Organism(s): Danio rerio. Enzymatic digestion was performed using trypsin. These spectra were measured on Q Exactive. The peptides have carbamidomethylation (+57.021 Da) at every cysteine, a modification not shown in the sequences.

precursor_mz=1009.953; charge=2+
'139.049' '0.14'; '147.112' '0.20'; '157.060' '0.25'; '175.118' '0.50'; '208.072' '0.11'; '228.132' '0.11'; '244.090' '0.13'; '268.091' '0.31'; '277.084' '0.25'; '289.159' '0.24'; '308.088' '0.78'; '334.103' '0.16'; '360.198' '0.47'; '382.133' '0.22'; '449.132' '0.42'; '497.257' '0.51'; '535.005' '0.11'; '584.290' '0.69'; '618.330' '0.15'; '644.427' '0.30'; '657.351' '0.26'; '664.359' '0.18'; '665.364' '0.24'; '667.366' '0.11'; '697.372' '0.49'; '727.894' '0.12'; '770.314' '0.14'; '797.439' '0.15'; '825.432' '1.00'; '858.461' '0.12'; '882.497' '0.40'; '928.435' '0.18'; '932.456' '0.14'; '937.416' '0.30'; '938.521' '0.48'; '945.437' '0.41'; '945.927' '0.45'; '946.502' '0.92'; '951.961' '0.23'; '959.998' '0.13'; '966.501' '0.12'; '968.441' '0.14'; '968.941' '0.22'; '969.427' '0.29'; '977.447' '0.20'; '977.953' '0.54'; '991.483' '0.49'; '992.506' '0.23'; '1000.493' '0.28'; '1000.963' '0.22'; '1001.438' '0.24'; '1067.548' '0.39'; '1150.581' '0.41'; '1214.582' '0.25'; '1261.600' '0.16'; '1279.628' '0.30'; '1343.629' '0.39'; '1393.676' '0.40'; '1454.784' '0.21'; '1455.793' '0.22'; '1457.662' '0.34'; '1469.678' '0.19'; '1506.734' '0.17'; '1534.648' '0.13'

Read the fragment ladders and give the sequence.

The precursor's neutral mass is 2017.891 Da, given m/z 1009.953 and charge 2+.

The y ladder begins at 19.018 (water plus a proton) and is read from the C-terminus:
y1 175.118: +156.100 = R
y2 289.159: +114.041 = N
y3 360.198: +71.039 = A
y4 497.257: +137.059 = H
y5 584.290: +87.033 = S
y6 697.372: +113.082 = L/I
y7 825.432: +128.060 = Q
y8 938.521: +113.089 = L/I
y9 1067.548: +129.027 = E
y10 1214.582: +147.034 = M(+15.99)
y11 1343.629: +129.047 = E
y12 1457.662: +114.033 = N
Interval from the last y ion to the full peptide (MH+): 561.24 = a stretch of undetermined residues

b ladder, starting at 1.007 for a proton, read from the N-terminus:
b2 277.084: +276.077 = possibly E + M(+15.99)
b3 334.103: +57.019 = G
b4 449.132: +115.029 = D

From b 449.132, y 1457.662 and the neutral mass: 113.11 = L/I

Together the steps give [gap 276.077]GDLNEM(+15.99)ELQLSHANR, with each open stretch written as its mass. Read L as L or I.

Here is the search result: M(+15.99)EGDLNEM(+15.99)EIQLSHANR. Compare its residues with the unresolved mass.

M(+15.99)E accounts for the 276.077 gap (calc. 276.078).
Its calculated mass is 2017.883 Da, and the precursor gives 2017.891.

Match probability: 99%
Ion assignments: {"175.118": "y1", "277.084": "b2", "289.159": "y2", "334.103": "b3", "360.198": "y3", "449.132": "b4", "497.257": "y4", "584.290": "y5", "697.372": "y6", "825.432": "y7", "938.521": "y8", "1001.438": "parent-NH3++", "1067.548": "y9", "1214.582": "y10", "1279.628": "y11-CH4SO", "1343.629": "y11", "1393.676": "y12-CH4SO", "1457.662": "y12"}